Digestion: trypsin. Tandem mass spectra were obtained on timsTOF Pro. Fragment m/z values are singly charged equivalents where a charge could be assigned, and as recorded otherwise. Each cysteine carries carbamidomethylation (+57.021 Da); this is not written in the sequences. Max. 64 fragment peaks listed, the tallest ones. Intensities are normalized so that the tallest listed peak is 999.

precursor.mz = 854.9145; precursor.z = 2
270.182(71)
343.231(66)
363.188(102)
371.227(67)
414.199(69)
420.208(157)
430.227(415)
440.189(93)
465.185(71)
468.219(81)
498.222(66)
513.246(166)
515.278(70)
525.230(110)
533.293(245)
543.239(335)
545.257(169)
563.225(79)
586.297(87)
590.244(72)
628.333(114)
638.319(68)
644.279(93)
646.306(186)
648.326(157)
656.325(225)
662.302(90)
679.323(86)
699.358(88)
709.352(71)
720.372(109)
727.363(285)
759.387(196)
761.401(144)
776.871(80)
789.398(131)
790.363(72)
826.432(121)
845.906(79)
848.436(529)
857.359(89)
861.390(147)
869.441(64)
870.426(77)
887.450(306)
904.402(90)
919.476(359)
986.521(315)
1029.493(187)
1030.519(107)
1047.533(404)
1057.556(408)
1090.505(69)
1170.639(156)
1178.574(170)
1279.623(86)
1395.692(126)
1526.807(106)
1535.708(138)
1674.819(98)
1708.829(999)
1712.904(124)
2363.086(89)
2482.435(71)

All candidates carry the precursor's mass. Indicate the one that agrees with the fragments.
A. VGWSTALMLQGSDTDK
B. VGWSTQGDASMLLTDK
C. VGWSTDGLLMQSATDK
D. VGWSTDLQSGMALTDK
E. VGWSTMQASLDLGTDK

The answer is E, VGWSTMQASLDLGTDK. b and y ions matched: 4 for A, 4 for B, 4 for C, 4 for D and 14 for E.

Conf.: 0.99
Matched peaks: 363.19 is y3 +TDK | 420.21 is y4 +G | 533.29 is y5 +L | 648.33 is y6 +D | 761.40 is y7 +L | 848.44 is y8 +S | 919.48 is y9 +A | 1047.53 is y10 +Q | 1178.57 is y11 +M | 1279.62 is y12 +T | 776.87 is y14 2+ +WS | 662.30 is b6 | 790.36 is b7 +Q | 861.39 is b8 +A | 515.28 is y5-H2O | 1030.52 is y10-NH3 | 1535.71 is y14-NH3 | 513.25 is b5-H2O | 644.28 is b6-H2O | 845.91 is precursor-H2O 2+ | 1708.83 is precursor